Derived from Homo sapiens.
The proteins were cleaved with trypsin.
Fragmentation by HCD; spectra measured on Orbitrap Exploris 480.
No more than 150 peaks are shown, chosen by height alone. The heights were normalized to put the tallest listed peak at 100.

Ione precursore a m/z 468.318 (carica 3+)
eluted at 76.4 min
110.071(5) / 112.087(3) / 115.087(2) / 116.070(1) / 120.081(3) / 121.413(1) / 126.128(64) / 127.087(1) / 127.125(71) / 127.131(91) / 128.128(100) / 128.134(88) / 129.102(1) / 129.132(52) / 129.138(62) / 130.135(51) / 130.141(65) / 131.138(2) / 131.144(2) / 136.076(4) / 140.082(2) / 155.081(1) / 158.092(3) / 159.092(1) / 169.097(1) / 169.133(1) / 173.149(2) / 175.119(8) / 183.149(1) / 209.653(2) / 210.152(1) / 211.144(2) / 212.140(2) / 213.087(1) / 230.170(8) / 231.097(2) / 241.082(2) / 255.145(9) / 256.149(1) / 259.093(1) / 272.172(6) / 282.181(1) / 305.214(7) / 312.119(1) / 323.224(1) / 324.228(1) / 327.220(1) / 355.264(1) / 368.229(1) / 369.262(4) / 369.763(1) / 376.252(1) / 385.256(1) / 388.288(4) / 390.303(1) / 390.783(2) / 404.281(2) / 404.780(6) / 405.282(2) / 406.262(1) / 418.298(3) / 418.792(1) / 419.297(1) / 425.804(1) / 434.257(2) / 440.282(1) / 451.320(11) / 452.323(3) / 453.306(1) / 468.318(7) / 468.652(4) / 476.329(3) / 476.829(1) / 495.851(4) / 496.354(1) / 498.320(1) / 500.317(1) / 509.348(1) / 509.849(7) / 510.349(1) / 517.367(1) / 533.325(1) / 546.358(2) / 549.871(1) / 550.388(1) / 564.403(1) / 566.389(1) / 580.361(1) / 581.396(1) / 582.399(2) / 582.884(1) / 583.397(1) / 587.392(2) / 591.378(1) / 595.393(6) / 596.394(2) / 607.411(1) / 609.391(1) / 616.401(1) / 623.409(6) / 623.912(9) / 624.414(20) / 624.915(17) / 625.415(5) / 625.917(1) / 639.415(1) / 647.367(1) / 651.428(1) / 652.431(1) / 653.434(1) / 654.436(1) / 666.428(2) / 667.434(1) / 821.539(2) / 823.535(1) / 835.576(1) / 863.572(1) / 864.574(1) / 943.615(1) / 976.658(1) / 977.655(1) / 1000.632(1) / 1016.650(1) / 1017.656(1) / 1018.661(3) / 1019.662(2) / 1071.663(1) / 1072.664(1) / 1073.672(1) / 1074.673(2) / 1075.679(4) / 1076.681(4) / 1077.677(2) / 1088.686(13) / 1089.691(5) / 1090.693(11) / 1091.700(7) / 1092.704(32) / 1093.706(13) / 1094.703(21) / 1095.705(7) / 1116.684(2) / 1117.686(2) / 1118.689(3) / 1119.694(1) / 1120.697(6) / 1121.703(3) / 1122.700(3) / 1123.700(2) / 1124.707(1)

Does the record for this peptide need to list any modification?
Yes. Reportable: a TMTpro tag on the N-terminus and a TMTpro tag on K1.

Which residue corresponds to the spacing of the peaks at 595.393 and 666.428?
gap=71.035; residue=alanine (A); residue mass=71.037

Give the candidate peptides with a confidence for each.
[TMTpro]-K[TMTpro]APLLPR
Est. probability: 99%
Alternative assignments: none close

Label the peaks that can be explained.
y1 175.12; y2 272.17; y3 385.26; y5 595.39; y6 666.43; b1++ 369.26; b2++ 404.78; b3++ 453.31; b4++ 509.85; b5++ 566.39; y1-NH3 158.09; y2-NH3 255.15; y3-NH3 368.23; precursor+++ 468.32; imm. R-NH3 112.09; tag ion 305.21; reporter 126.13; reporter 127.13; reporter 127.13; reporter 128.13; reporter 128.13; reporter 129.13; reporter 129.14; reporter 130.14; reporter 130.14; reporter 131.14; reporter 131.14; y2-NH3 iso1 256.15; b1++ iso1 369.76; b2++ iso1 405.28; precursor+++ iso1 468.65; b4++ iso1 510.35; y5 iso1 596.39; y6 iso1 667.43

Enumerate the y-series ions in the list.
y1, y2, y3, y5 and y6.